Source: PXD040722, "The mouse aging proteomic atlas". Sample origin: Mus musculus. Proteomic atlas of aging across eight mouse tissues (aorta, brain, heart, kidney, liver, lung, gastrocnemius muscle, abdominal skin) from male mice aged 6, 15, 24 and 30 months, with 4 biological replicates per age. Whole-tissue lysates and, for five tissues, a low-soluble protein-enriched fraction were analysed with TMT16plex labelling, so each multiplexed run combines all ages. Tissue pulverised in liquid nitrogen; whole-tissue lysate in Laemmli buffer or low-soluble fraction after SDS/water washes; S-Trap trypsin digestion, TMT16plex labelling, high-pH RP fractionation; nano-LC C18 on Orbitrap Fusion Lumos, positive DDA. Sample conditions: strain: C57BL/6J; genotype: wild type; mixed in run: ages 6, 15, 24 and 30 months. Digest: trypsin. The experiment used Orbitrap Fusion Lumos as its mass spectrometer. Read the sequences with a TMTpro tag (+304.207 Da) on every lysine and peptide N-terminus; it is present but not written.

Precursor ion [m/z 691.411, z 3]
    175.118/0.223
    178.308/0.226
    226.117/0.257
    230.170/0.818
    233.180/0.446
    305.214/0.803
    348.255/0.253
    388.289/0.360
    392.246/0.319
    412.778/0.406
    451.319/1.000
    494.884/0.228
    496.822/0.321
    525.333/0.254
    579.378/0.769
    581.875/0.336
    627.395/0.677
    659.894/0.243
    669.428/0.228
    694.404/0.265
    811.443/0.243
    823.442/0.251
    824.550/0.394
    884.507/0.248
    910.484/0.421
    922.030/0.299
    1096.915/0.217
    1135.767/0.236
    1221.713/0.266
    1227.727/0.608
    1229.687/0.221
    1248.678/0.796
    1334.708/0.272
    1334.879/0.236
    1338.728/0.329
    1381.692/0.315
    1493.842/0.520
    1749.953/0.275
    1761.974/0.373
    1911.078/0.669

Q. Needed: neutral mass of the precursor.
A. Result 2071.211 Da; calc: (m/z − 1.00728) × 3.

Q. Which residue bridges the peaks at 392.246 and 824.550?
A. Observed 432.304, residue mass 432.302, matched to lysine (K) with a TMTpro tag.

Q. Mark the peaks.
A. y1 = 451.319; y2 = 579.378; y3 = 694.404; y4 = 823.442; y5 = 910.484; y9 = 1248.678; b1 = 392.246; b2 = 824.550; b2^2+ = 412.778; b4^2+ = 496.822; b5^2+ = 525.333; b6^2+ = 581.875; b9 = 1493.842; internal PAG = 226.117; tag ion = 305.214

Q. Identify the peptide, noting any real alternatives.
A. SKPAGLSEDQK [99%]